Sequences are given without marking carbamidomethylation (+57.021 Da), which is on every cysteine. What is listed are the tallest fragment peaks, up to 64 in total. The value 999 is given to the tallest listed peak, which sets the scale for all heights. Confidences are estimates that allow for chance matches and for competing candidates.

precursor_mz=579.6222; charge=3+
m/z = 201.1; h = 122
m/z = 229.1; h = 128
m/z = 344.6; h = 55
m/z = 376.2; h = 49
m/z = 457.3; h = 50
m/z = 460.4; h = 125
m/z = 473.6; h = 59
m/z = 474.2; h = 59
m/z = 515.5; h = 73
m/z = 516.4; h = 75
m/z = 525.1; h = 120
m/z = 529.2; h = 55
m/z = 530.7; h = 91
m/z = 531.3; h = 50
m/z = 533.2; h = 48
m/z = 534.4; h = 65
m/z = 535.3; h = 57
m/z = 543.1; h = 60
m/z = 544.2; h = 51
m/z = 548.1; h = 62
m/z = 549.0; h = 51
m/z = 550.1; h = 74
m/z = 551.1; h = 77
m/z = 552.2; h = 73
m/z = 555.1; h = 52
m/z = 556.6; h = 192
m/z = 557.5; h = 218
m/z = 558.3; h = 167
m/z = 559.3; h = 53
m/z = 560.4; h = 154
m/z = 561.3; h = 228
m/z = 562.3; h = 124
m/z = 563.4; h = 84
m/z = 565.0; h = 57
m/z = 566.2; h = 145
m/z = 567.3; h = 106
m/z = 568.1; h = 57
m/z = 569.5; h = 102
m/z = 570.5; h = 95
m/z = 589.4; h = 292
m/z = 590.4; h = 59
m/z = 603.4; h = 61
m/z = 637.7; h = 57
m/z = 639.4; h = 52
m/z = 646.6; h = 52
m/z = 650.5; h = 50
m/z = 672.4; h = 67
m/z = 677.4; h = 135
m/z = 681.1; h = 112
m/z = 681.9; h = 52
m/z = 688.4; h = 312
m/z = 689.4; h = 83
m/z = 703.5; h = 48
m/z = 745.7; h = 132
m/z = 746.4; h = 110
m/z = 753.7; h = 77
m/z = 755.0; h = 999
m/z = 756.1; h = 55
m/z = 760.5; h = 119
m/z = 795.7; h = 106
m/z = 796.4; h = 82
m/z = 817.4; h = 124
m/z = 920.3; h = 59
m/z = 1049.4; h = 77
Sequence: DIFSLTNEEVQ[+0.9840]ELAK
Probability: 99%
Modifications: deamidation on Q11 | Formula: C76H121N17O29 | Monoisotopic mass: 1735.8516 Da | Mass error: -3.9 ppm | Intensity explained: 39% | Bonds covered: 9 of 14 | Precursor neutral mass: 1735.845 Da | Order not fixed by the main ion series: D1-I2, S4-T6, N7-E8, E12-L13
Peak assignments: 201.1 a2 or y2-NH3 | 229.1 b2 | 376.2 b3 | 530.7 y9(2+) | 589.4 y5 | 590.4 y5 M+1 | 639.4 b11(2+) | 677.4 b6 | 688.4 y6 | 689.4 y6 M+1 | 755.0 y13(2+) | 760.5 b13(2+) | 796.4 b14(2+) | 817.4 y7 | 1049.4 b9

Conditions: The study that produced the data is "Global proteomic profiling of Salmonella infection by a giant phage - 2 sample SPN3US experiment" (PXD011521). Proteins were cut into peptides with trypsin. Run on LTQ Orbitrap Velos. MS2 resolution: low (0.5 m/z tolerance).